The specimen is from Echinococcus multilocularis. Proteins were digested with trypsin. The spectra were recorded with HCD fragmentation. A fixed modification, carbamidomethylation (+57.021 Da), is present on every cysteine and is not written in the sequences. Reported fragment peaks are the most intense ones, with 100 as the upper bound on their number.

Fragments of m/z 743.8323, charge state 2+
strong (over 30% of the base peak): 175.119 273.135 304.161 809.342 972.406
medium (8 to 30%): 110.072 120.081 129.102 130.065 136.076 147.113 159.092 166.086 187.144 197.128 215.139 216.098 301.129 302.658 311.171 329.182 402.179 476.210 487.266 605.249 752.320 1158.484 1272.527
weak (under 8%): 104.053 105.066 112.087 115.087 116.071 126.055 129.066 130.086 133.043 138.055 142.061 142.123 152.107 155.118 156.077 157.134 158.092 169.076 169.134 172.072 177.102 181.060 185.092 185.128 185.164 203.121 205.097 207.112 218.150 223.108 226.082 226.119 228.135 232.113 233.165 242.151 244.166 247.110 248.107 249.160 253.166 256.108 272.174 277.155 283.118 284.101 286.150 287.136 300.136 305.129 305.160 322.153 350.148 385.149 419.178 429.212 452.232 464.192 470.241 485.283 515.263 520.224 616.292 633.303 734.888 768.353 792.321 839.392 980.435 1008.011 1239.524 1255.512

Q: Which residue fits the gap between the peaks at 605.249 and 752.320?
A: That is a gap of 147.071, so it matches phenylalanine (F) (residue mass 147.068).

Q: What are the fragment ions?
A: 175.12 y1, 304.16 y2, 476.21 y4, 605.25 y5, 752.32 y6, 809.34 y7, 972.41 y8, 1158.48 y9, 1272.53 y10, 215.14 b2, 329.18 b3, 515.26 b4, 158.09 y1-NH3, 286.15 y2-H2O, 287.14 y2-NH3, 792.32 y7-NH3, 1255.51 y10-NH3, 197.13 b2-H2O, 311.17 b3-H2O, 187.14 a2, 487.27 a4, 177.10 int. GF-CO, 205.10 int. GF, 216.10 int. TN, 273.14 int. NW-CO, 301.13 int. NW, 322.15 int. WY-CO, 350.15 int. WY, 402.18 int. TNW, 464.19 int. NWY, 112.09 imm(R-NH3), 120.08 imm(F), 136.08 imm(Y), 159.09 imm(W)

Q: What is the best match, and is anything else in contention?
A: LTNWYGFEGDER (99%)

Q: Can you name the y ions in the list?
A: y1, y2, y4, y5, y6, y7, y8, y9 and y10.

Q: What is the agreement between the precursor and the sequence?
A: The m/z calculates to 743.8335, so the error is -1.6 ppm.

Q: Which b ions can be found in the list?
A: b2, b3 and b4.

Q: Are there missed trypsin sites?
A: None present.